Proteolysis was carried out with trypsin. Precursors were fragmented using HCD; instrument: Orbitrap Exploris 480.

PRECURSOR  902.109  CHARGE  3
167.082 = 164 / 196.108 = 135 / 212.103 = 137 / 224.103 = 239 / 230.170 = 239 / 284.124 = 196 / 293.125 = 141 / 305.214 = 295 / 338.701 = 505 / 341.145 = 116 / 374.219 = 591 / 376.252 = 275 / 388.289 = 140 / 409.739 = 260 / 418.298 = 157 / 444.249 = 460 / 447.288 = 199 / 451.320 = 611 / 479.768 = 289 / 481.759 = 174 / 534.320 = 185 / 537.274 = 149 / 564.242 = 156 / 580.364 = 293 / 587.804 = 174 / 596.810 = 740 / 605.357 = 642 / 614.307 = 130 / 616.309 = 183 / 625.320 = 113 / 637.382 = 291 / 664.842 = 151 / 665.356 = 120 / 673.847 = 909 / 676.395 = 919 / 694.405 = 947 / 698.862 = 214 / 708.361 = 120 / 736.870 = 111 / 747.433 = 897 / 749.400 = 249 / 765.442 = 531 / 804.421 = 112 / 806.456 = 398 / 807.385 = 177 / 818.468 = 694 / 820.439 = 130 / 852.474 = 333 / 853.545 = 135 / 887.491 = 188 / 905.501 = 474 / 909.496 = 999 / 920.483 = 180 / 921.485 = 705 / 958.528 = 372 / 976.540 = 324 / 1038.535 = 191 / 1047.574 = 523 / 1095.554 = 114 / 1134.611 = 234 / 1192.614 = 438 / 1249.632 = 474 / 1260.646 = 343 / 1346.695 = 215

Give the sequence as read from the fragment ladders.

The 3+ precursor at m/z 902.109 corresponds to a neutral mass of 2703.305 Da.

Starting from water plus a proton (19.018), the y series reads from the C-terminus:
y1 451.320: +432.302 = K(+304.21)
y2 580.364: +129.044 = E
y3 637.382: +57.018 = G
y4 694.405: +57.023 = G
y5 765.442: +71.037 = A
y6 852.474: +87.032 = S
y7 909.496: +57.022 = G
y8 1038.535: +129.039 = E
y9 1095.554: +57.019 = G
y10 1192.614: +97.060 = P
y11 1249.632: +57.018 = G
y12 1346.695: +97.063 = P
From: last y ion; to: whole peptide (MH+); difference: 1357.62 = a gap, not read here

b series from the N-terminal end, starting value H+ (1.007):
b1 376.252: +375.245 = A with the terminal +304.21
b2 447.288: +71.036 = A
b3 534.320: +87.032 = S
b4 605.357: +71.037 = A
b5 676.395: +71.038 = A
b6 747.433: +71.038 = A
b7 818.468: +71.035 = A
b8 905.501: +87.033 = S
b9 976.540: +71.039 = A
b10 1047.574: +71.034 = A
b11 1134.611: +87.037 = S

Given the precursor mass, the b ion at 1134.611 and the y ion at 1346.695 break bonds that are 224.01 apart: a gap, not read here

Putting the steps together: (tmtpro)-AASAAAASAAS[gap 224.01]PGPGEGSAGGEK(tmtpro). This is not a full sequence.

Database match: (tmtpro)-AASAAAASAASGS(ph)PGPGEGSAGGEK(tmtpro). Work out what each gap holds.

224.01 Da is GS(ph), whose residues add up to 224.020.
Peptide mass: 2703.300 Da (calculated).

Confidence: confident
Labelled peaks:
909.496,y7
694.405,y4
676.395,b5
673.847,y12++
747.433,b6
596.810,y10++
818.468,b7
605.357,b4
451.320,y1
374.219,y5-H2O++
765.442,y5
1047.574,b10
338.701,y4-H2O++
1249.632,y11
905.501,b8
1192.614,y10
958.528,b9-H2O
1260.646,b13-H3PO4
852.474,y6
976.540,b9
305.214,whole tag
580.364,y2
637.382,y3
376.252,b1
1134.611,b11
1346.695,y12
447.288,b2
284.124,int(PGE)
1038.535,y8
887.491,b8-H2O
534.320,b3
587.804,y10-H2O++
664.842,y12-H2O++
212.103,int(GPG)
708.361,y13-H3PO4++
341.145,int(GPGE)
1095.554,y9
625.320,y11++
736.870,y14-H3PO4++